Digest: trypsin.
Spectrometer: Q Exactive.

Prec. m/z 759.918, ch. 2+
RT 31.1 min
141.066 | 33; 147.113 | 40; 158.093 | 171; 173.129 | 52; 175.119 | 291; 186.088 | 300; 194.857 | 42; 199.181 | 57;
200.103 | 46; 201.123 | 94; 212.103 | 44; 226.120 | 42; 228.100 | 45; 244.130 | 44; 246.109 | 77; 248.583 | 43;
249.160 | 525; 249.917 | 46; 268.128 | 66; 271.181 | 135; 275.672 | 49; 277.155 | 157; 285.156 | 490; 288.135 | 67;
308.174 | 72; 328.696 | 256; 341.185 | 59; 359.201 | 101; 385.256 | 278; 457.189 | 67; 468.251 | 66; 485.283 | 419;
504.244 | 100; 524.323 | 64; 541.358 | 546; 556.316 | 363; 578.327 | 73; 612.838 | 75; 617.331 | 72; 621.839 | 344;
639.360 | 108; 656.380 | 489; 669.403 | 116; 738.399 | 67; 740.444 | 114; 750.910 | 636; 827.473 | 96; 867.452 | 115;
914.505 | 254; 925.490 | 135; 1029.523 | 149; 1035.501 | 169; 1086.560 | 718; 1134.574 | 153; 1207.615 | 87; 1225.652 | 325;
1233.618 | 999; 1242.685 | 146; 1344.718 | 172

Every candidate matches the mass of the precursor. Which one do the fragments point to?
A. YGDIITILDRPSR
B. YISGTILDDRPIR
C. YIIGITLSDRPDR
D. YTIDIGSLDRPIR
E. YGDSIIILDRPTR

Candidate B. Matched b and y ions: 3 for A, 10 for B, 5 for C, 6 for D and 2 for E.

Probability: 99%
Peak annotations:
175.119 → y1
385.256 → y3
541.358 → y4
656.380 → y5
578.327 → y10^2
1242.685 → y11
621.839 → y11^2
277.155 → b2
1134.574 → b10
1344.718 → b12
158.093 → y1-NH3
639.360 → y5-NH3
1225.652 → y11-NH3
612.838 → y11-H2O^2
504.244 → b5-H2O
617.331 → b6-H2O
249.160 → a2
750.910 → prec-H2O^2
173.129 → internal-IS-CO
201.123 → internal-IS
228.100 → internal-SGT-H2O
246.109 → internal-SGT
Likely co-fragmented peptide: NAVFGDSSALAPGGVR, 2+, precursor 759.39. Ions: b2 186.088, b3 285.156, y5 485.283, y7 669.403, y8 740.444, y9 827.473, y10 914.505, y12 1086.560, y13 1233.618